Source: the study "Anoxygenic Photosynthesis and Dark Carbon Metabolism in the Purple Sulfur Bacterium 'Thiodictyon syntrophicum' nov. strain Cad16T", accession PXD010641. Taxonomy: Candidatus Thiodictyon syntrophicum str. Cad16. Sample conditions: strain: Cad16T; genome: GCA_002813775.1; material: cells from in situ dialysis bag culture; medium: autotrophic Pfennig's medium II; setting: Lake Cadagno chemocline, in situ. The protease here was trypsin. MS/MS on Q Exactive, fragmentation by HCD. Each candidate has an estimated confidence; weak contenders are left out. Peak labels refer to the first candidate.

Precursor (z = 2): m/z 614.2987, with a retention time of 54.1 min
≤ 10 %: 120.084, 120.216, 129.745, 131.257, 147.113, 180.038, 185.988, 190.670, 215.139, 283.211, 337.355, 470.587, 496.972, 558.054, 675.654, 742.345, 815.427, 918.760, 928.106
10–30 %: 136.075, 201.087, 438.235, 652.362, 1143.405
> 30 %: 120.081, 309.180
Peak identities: 147.113 y_1 +K, 438.235 y_3 +YQ, 652.362 y_5 +TI, 815.427 y_6 +Y, 136.075 imm Y
Potential peptides:
* [Gln->pyro-Glu]-QTAEYTIYQK (highly likely)
Elemental formula: C56H82N12O19; Precursor mass error: +0.8 ppm; Matched intensity: 23%; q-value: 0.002; Protein match: Uncharacterized protein (THSYN_26420, A0A2K8UEZ9); Residues whose order the peaks leave open: Q1-E4, T6-I7, Y8-Q9